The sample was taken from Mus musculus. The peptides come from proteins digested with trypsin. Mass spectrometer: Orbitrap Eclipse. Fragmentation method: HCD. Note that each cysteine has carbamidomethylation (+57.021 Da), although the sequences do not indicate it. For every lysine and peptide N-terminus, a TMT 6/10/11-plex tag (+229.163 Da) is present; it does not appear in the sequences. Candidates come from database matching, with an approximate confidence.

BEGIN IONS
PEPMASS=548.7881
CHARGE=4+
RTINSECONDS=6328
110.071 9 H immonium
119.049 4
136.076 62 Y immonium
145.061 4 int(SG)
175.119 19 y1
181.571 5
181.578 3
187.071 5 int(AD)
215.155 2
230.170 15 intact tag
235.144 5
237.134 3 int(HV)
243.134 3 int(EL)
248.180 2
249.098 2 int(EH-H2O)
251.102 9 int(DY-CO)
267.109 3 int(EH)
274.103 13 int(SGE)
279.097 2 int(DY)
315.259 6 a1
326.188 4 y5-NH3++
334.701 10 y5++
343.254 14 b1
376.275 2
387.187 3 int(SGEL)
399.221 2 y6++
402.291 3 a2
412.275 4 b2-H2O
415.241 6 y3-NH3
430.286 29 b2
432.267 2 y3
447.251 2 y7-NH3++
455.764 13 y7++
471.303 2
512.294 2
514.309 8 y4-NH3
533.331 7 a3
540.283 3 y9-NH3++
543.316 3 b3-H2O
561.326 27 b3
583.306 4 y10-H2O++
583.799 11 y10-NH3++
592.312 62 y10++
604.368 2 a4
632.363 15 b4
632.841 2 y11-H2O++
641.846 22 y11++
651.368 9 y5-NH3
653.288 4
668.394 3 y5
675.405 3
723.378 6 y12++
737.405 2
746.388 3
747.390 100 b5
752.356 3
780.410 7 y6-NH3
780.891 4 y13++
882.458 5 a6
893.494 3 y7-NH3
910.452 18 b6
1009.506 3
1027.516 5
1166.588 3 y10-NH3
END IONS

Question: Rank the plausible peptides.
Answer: ISMADYVSGELEHVTRR [confident]

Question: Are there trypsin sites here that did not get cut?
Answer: Total missed: 1 (after R16).

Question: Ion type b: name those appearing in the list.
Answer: b1, b2, b3, b4, b5 and b6.

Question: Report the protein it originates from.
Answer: ATP-dependent 6-phosphofructokinase, liver type (Pfkl, P12382), residues 756 to 772.

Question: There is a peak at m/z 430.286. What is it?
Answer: Peak m/z 430.286 -> b2: the first 2 residues (IS), charge 1+.